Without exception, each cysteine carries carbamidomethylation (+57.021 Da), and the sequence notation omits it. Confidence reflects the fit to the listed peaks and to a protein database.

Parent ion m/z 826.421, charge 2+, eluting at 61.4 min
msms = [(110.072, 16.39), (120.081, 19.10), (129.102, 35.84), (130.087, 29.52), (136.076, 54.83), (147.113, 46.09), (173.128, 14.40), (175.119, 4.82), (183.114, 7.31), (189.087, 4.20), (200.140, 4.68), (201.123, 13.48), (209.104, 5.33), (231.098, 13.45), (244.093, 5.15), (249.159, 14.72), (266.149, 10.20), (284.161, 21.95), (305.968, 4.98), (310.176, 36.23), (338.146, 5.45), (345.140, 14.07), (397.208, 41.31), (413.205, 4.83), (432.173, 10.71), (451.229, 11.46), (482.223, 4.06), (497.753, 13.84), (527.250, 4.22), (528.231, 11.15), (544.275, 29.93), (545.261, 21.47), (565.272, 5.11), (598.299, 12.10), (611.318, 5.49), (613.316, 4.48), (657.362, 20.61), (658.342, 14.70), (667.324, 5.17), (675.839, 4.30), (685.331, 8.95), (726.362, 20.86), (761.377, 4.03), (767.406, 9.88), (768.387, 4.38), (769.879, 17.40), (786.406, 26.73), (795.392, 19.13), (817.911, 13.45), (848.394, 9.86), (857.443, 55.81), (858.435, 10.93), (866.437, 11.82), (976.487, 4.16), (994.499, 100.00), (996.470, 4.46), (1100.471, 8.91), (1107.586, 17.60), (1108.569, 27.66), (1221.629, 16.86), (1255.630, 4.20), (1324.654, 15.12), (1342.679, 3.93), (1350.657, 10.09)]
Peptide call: LSTENIHAELFSYK
Reliability: 99%
Monoisotopic mass: 1650.8253 Da; Bonds covered: 13 of 13; Species: Clostridioides difficile; Order not shown by the fragments: none
Labelled peaks:
| m/z | ion |
|---|---|
| 147.113 | y1 |
| 310.176 | y2 |
| 397.208 | y3 |
| 544.275 | y4 |
| 657.362 | y5 |
| 786.406 | y6 |
| 857.443 | y7 |
| 994.499 | y8 |
| 497.753 | y8++ |
| 1107.586 | y9 |
| 1221.629 | y10 |
| 611.318 | y10++ |
| 675.839 | y11++ |
| 726.362 | y12++ |
| 769.879 | y13++ |
| 201.123 | b2 |
| 545.261 | b5 |
| 658.342 | b6 |
| 866.437 | b8 |
| 1108.569 | b10 |
| 1255.630 | b11 |
| 129.102 | y1-H2O |
| 130.087 | y1-NH3 |
| 768.387 | y6-H2O |
| 976.487 | y8-H2O |
| 667.324 | y11-NH3++ |
| 183.114 | b2-H2O |
| 284.161 | b3-H2O |
| 413.205 | b4-H2O |
| 527.250 | b5-H2O |
| 528.231 | b5-NH3 |
| 1324.654 | b12-H2O |
| 173.128 | a2 |
| 817.911 | prec-NH3++ |
| 189.087 | internal ST |
| 209.104 | internal HA |
| 231.098 | internal TE |
| 244.093 | internal EN |
| 338.146 | internal HAE |
| 345.140 | internal TEN |
| 432.173 | internal STEN |
| 451.229 | internal IHAE |
| 110.072 | imm(H) |
| 120.081 | imm(F) |
| 136.076 | imm(Y) |

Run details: Source organism: Clostridioides difficile 630. Sample conditions: strain: 630; material: spores; extract: total spore proteins, urea 8 M. Enzymatic digestion was performed using trypsin. MS2 spectra: HCD, acquired on Q Exactive HF.